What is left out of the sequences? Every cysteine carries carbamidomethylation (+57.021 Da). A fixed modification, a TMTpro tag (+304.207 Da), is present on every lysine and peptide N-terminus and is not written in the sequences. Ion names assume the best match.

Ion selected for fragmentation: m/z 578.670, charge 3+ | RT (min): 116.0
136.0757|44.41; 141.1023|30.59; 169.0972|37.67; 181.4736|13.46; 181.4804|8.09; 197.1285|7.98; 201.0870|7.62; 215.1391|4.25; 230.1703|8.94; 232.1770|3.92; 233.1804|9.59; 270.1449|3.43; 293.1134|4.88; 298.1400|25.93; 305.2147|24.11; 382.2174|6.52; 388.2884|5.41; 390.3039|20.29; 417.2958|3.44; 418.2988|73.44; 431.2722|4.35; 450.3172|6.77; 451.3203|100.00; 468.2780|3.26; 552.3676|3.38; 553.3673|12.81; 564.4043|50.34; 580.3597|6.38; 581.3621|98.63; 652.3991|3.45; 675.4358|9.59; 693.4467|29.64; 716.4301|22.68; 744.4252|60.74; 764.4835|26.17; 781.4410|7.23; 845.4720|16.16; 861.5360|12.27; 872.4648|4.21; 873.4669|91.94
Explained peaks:
y1 +K: 451.3203
y2 +L: 564.4043
y3 +E: 693.4467
y4 +A: 764.4835
y5 +P: 861.5360
y5++: 431.2722
b1 +L: 418.2988
b2 +Y: 581.3621
b3 +Y: 744.4252
b4 +E: 873.4669
y3-H2O: 675.4358
a1: 390.3039
a2: 553.3673
a3: 716.4301
a4: 845.4720
int. PA-CO: 141.1023
int. PA: 169.0972
int. AE: 201.0870
int. YE: 293.1134
int. EPA: 298.1400
Y immonium: 136.0757
whole tag: 305.2147
Call: LYYEPAELK
Confidence: near certain, 99%
Chemical formula: C70[13C]14H130N12[15N]4O22
Intensity explained: 88%
Neutral mass: 1732.988 Da
Residues whose order the peaks leave open: none

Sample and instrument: The study's record names Homo sapiens and Mus musculus. Sample conditions: run type: fraction series; material: hippocampus; tmt channels: wild type and Crbn knockout mice (4 each); fraction: 10. The peptides come from proteins digested with trypsin. Tandem mass spectra were obtained on Orbitrap Eclipse by means of HCD fragmentation.